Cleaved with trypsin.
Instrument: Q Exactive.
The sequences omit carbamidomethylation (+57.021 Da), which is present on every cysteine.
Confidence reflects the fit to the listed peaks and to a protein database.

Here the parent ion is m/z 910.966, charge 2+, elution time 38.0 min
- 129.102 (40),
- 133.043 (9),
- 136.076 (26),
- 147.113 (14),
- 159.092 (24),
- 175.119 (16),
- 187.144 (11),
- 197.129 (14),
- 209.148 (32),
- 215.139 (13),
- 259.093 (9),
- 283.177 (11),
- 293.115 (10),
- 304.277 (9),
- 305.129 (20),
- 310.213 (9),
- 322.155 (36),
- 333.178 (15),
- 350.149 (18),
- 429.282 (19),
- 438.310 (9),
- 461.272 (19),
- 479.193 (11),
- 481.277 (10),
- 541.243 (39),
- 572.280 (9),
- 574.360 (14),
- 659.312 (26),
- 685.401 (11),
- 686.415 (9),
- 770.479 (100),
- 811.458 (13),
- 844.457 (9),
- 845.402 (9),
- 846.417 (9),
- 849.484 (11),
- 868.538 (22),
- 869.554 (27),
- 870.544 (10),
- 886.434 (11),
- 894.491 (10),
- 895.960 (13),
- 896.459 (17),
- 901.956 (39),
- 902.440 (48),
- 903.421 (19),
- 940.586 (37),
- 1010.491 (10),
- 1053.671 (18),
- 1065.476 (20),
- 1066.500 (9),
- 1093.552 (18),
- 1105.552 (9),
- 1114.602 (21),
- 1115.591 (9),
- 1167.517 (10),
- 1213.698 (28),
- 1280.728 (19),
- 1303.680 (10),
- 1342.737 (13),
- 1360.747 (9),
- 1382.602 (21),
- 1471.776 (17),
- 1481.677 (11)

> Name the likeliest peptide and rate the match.
1. WYEECLAVPVIKGEK (prob. 99%)

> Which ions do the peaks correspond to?
147.113: y1
333.178: y3
461.272: y4
574.360: y5
770.479: y7
869.554: y8
940.586: y9
1053.671: y10
1213.698: y11
1342.737: y12
1471.776: y13
350.149: b2
479.193: b3
129.102: y1-H2O
322.155: a2
901.956: prec-H2O²⁺
902.440: prec-NH3²⁺
197.129: VP internal
259.093: EE internal
293.115: YE internal
310.213: PVI internal
438.310: PVIK internal
133.043: immonium C(cam)
136.076: immonium Y
159.092: immonium W

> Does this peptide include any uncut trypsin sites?
missed=1; after K12.

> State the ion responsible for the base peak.
m/z 770.479, ion y7, the last 7 residues (PVIKGEK), charge 1+.